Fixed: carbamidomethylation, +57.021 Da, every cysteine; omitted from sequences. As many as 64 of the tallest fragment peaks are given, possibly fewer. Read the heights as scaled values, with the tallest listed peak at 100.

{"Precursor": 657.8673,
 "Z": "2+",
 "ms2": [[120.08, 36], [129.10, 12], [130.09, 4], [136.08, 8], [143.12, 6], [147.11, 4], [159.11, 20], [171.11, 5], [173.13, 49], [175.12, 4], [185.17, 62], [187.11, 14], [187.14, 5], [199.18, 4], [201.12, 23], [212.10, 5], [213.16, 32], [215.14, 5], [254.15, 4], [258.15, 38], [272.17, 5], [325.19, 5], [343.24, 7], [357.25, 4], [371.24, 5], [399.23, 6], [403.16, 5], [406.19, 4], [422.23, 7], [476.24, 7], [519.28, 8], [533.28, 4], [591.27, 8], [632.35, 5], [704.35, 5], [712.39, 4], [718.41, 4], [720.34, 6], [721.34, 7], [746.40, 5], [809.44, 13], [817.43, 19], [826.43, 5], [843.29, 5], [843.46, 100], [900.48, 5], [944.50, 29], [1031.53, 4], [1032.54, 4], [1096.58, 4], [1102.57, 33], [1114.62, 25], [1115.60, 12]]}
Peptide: SLGLTPNILACR (99%)
Mods: only the fixed ones
Elemental formula: C56H99N17O17S
Calculated mass: 1313.7126 Da
Mass error: +5.7 ppm
Residues the ladder does not order: S1-L2, A10-C11
Interpreted peaks: 143.12: LG-CO internal | 171.11: LG internal | 173.13: a2 | 175.12: y1 | 187.14: LT-CO internal | 201.12: b2 | 212.10: PN internal | 215.14: LT internal | 258.15: b3 | 325.19: PNI internal | 343.24: a4 | 371.24: b4 | 406.19: y3 | 422.23: y7++ | 519.28: y4 | 632.35: y5 | 746.40: y6 | 826.43: y7-NH3 | 843.46: y7 | 944.50: y8 | 1096.58: y10-H2O | 1114.62: y10

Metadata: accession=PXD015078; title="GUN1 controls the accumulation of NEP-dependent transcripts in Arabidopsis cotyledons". Species of origin: Arabidopsis thaliana. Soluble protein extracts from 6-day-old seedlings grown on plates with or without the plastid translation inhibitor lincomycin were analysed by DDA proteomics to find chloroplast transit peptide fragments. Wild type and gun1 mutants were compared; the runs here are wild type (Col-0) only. Recorded for this sample: strain: Col-0; genotype: wild type; material: seedlings (cotyledons); treatment: lincomycin; time: 6 days after sowing; extract: soluble protein fraction. Digested with trypsin. Instrument used: Q Exactive.